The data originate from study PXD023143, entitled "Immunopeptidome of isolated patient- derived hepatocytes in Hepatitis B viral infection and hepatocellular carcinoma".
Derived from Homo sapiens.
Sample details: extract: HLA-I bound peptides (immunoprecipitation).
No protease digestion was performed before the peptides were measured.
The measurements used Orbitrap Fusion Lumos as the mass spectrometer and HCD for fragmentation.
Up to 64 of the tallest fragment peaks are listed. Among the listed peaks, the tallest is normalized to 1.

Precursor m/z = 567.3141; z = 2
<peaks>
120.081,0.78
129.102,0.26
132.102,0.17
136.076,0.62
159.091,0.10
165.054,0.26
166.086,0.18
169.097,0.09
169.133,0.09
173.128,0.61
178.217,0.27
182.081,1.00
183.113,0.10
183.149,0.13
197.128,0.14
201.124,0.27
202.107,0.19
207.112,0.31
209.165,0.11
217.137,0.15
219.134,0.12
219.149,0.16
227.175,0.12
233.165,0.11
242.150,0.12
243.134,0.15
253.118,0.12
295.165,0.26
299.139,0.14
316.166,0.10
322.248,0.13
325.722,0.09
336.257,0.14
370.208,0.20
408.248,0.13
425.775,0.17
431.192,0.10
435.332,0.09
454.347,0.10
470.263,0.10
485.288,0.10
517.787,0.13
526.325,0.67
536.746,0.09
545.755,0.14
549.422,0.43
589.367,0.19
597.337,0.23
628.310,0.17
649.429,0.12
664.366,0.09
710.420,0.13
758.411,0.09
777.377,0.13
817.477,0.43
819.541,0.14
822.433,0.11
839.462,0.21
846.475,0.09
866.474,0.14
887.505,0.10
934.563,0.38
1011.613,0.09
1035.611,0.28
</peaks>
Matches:
1. IQQINIELY	confident, 99%
Modified residues: none | Elemental formula: C52H84N12O16 | Calculated monoisotopic mass: 1132.6128 Da | Error: +0.7 ppm | Intensity explained: 23% | Cleavages seen: 6 of 8 | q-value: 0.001 | Organism: Homo sapiens
Peak annotations:
<peaks>
120.081,0.78 unassigned
129.102,0.26 unassigned
132.102,0.17 unassigned
136.076,0.62 Y immonium
159.091,0.10 unassigned
165.054,0.26 unassigned
166.086,0.18 unassigned
169.097,0.09 unassigned
169.133,0.09 unassigned
173.128,0.61 unassigned
178.217,0.27 unassigned
182.081,1.00 y(1)+
183.113,0.10 unassigned
183.149,0.13 unassigned
197.128,0.14 unassigned
201.124,0.27 unassigned
202.107,0.19 unassigned
207.112,0.31 unassigned
209.165,0.11 unassigned
217.137,0.15 unassigned
219.134,0.12 unassigned
219.149,0.16 unassigned
227.175,0.12 unassigned
233.165,0.11 unassigned
242.150,0.12 b(2)+
243.134,0.15 unassigned
253.118,0.12 unassigned
295.165,0.26 y(2)+
299.139,0.14 unassigned
316.166,0.10 unassigned
322.248,0.13 unassigned
325.722,0.09 unassigned
336.257,0.14 unassigned
370.208,0.20 b(3)+
408.248,0.13 unassigned
425.775,0.17 unassigned
431.192,0.10 unassigned
435.332,0.09 unassigned
454.347,0.10 unassigned
470.263,0.10 INIE internal
485.288,0.10 unassigned
517.787,0.13 unassigned
526.325,0.67 unassigned
536.746,0.09 unassigned
545.755,0.14 unassigned
549.422,0.43 unassigned
589.367,0.19 unassigned
597.337,0.23 b(5)+
628.310,0.17 unassigned
649.429,0.12 unassigned
664.366,0.09 unassigned
710.420,0.13 b(6)+
758.411,0.09 unassigned
777.377,0.13 unassigned
817.477,0.43 unassigned
819.541,0.14 unassigned
822.433,0.11 b(7)-NH3+
839.462,0.21 b(7)+
846.475,0.09 unassigned
866.474,0.14 unassigned
887.505,0.10 unassigned
934.563,0.38 unassigned
1011.613,0.09 unassigned
1035.611,0.28 unassigned
</peaks>